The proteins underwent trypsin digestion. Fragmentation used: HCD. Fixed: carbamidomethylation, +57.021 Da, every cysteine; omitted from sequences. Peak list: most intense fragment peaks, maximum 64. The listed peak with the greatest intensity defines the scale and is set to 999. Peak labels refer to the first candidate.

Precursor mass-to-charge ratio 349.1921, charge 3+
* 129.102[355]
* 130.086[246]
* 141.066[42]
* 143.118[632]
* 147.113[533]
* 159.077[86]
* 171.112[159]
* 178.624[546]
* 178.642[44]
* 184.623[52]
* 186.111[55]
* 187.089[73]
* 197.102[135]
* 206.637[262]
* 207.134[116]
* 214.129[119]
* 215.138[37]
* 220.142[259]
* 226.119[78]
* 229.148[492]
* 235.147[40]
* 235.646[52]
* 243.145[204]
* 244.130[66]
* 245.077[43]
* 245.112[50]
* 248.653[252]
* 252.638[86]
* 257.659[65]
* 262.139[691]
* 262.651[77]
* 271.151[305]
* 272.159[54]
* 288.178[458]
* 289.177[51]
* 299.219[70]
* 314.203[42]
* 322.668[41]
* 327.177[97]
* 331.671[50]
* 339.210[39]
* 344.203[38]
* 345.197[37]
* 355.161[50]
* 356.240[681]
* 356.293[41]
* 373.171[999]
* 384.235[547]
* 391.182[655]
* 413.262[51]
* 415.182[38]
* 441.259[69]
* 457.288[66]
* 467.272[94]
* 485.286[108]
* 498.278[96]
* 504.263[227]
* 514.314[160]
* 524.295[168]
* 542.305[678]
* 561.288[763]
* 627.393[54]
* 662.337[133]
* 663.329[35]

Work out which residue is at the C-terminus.
That is lysine (K).

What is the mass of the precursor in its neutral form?
Mass (neutral) 1044.554 Da, computed as (m/z − 1.00728) × 3.

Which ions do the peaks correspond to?
y1 +K: 147.113
y2 +D: 262.139
y3 +E: 391.182
y4 +I: 504.263
y4²⁺: 252.638
y5 +G: 561.288
y6 +T: 662.337
y6²⁺: 331.671
b2 +GR: 214.129
b3 +G: 271.151
b4 +I: 384.235
b5 +T: 485.286
b5²⁺: 243.145
b6 +G: 542.305
y1-H2O: 129.102
y1-NH3: 130.086
y2-H2O: 244.130
y2-NH3: 245.112
y3-H2O: 373.171
y3-H2O²⁺: 187.089
y6-H2O²⁺: 322.668
b2-NH3: 197.102
b5-H2O: 467.272
b6-H2O: 524.295
b6-H2O²⁺: 262.651
a4: 356.240
a5: 457.288
TG-H2O internal: 141.066
GI-CO internal: 143.118
TG internal: 159.077
GI internal: 171.112
IT internal: 215.138
ED internal: 245.077
GIT internal: 272.159
GIED internal: 415.182

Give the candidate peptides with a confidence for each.
GRGITGIEDK (confident)

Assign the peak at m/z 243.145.
The peak at m/z 243.145 comes from b5²⁺, that is, the first 5 residues (GRGIT), charge 2+.

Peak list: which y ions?
y1, y2, y3, y4, y5 and y6.

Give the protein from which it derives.
Transketolase (Tkt, P40142, Mus musculus), residues 245 to 254.